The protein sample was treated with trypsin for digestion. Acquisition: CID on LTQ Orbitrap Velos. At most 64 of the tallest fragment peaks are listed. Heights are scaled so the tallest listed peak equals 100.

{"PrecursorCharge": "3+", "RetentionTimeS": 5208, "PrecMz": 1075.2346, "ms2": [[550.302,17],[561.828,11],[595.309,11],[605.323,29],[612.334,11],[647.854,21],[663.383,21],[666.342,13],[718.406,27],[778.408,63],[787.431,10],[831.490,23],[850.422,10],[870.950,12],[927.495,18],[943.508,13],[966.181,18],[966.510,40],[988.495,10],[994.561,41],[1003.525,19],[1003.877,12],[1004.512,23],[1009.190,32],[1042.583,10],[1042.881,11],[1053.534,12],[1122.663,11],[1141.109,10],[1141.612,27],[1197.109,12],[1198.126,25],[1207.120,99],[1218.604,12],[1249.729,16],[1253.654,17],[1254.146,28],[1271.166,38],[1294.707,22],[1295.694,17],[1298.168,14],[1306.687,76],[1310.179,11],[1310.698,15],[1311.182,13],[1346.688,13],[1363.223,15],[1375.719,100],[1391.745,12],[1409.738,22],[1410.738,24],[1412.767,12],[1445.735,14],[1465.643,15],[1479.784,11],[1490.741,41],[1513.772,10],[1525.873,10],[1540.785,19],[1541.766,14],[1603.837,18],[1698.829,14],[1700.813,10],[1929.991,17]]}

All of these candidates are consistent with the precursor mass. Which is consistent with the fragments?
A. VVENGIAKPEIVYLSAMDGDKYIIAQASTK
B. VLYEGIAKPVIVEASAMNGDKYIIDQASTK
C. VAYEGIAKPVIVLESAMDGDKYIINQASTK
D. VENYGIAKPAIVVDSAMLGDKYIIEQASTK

Option A. Totals of matched b and y ions: 24 for A, 2 for B, 1 for C and 2 for D.

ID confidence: 99%
Interpreted peaks:
m/z 561.828: y(10)++
m/z 595.309: b(6)-NH3
m/z 605.323: y(6)
m/z 612.334: b(6)
m/z 647.854: y(12)++
m/z 666.342: b(7)-NH3
m/z 718.406: y(7)
m/z 831.490: y(8)
m/z 966.181: y(27)+++
m/z 966.510: y(27)+++ isotope
m/z 994.561: y(9)
m/z 1009.190: y(28)+++
m/z 1122.663: y(10)
m/z 1197.109: b(22)++
m/z 1198.126: y(22)-H2O++
m/z 1207.120: y(22)++
m/z 1249.729: b(12)
m/z 1253.654: b(23)++
m/z 1254.146: b(23)++ isotope
m/z 1271.166: y(23)++
m/z 1294.707: y(12)
m/z 1298.168: y(24)-NH3++
m/z 1306.687: y(24)++
m/z 1310.179: b(24)++
m/z 1363.223: y(25)++
m/z 1391.745: y(26)++
m/z 1409.738: y(13)
m/z 1410.738: y(13) isotope
m/z 1412.767: b(13)
m/z 1479.784: b(28)-H2O++
m/z 1525.873: b(14)
m/z 1540.785: y(14)
m/z 1698.829: y(16)
m/z 1929.991: b(18)